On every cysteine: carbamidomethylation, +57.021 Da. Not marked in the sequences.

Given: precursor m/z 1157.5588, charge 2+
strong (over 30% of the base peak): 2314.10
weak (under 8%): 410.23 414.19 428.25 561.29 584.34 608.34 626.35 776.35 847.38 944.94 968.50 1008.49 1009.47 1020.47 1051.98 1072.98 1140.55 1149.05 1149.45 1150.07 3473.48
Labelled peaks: 776.35 y6, 847.38 y7 +A, 428.25 b4, 626.35 b6 +PT, 968.50 b10, 410.23 b4-H2O, 608.34 b6-H2O, 1008.49 b11-NH3, 1149.05 parent-NH3(2+), 2314.10 parent
Peptide call: VLSQPTPSSAGEAELATDQQER (60%) / anything else (40%)
Precursor neutral mass: 2313.103 Da

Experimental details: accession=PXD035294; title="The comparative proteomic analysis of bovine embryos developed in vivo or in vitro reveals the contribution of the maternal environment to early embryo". organism=Bos taurus. The sample: material: pool of 4 embryos; time: 4-6 cell stage. Digestion enzyme: trypsin. Measurements were performed with timsTOF as the instrument.